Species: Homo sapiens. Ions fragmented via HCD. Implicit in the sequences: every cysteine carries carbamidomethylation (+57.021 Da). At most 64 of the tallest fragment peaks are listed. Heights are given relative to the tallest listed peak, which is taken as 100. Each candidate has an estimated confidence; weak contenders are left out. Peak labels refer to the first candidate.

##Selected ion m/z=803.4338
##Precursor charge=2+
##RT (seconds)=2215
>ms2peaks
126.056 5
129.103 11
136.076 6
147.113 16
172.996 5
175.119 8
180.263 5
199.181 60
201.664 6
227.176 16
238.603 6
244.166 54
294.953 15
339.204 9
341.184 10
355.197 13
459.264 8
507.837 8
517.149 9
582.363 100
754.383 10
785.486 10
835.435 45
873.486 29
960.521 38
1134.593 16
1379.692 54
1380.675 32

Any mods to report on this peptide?
None.

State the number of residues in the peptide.
A total of 15 residues.

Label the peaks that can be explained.
y1 147.113, y2 244.166, y5 582.363, y7 873.486, y8 960.521, y10 1134.593, y13 1379.692, b2 227.176, y1-H2O 129.103, y3-NH3 355.197, a2 199.181, int. QPI 339.204, immonium Y 136.076

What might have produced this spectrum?
ILSGTSSSYQPIQPK (confident, 99%)

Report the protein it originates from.
Carboxypeptidase D (CPD, O75976), residues 485 to 499.

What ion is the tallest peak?
That peak, m/z 582.363, is y5: the last 5 residues (PIQPK), charge 1+.

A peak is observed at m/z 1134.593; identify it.
m/z 1134.593 represents y10, namely the last 10 residues (SSSYQPIQPK), charge 1+.

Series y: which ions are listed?
y1, y2, y5, y7, y8, y10 and y13.